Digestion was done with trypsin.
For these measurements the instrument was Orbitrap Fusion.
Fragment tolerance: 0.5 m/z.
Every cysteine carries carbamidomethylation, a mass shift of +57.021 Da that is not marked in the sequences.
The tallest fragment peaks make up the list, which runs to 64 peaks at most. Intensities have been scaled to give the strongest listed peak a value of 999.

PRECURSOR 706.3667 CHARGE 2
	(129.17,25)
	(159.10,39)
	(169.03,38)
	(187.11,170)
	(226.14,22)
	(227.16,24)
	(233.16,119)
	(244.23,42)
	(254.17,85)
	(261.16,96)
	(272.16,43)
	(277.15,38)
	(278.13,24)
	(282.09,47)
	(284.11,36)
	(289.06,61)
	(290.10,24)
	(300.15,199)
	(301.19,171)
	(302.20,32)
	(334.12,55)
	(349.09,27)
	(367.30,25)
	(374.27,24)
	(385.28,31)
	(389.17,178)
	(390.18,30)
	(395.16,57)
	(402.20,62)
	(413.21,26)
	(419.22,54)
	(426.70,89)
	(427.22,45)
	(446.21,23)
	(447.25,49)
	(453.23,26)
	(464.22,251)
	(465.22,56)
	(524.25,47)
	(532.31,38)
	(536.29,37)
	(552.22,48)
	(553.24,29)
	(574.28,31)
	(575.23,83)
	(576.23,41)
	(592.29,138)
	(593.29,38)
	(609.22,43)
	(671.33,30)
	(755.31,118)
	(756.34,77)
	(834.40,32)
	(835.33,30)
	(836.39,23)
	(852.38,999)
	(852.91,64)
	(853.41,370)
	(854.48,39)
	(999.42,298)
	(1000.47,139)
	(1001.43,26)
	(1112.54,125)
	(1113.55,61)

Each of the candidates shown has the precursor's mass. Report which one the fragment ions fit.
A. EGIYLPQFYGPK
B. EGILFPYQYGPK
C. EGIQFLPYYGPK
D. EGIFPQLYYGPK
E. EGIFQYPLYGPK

Option B. How many b and y ions does each candidate match? 8 for A, 12 for B, 8 for C, 7 for D and 10 for E.

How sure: 0.99
Annotated peaks: 129.17 is y1-18 | 159.10 is a2 | 169.03 is b2-18 | 187.11 is b2 | 226.14 is y2-18 | 227.16 is y2-17 | 244.23 is y2 | 272.16 is a3 | 282.09 is b3-18 | 284.11 is y3-17 | 300.15 is b3 | 301.19 is y3 | 385.28 is a4 | 395.16 is b4-18 | 413.21 is b4 | 426.70 is y7(2+) | 446.21 is y4-18 | 447.25 is y4-17 | 464.22 is y4 | 465.22 is y4 iso1 | 532.31 is a5 | 574.28 is y5-18 | 575.23 is y5-17 | 576.23 is y5-17 iso1 | 592.29 is y5 | 593.29 is y5 iso1 | 755.31 is y6 | 834.40 is y7-18 | 852.38 is y7 | 999.42 is y8 | 1000.47 is y8 iso1 | 1112.54 is y9 | 1113.55 is y9 iso1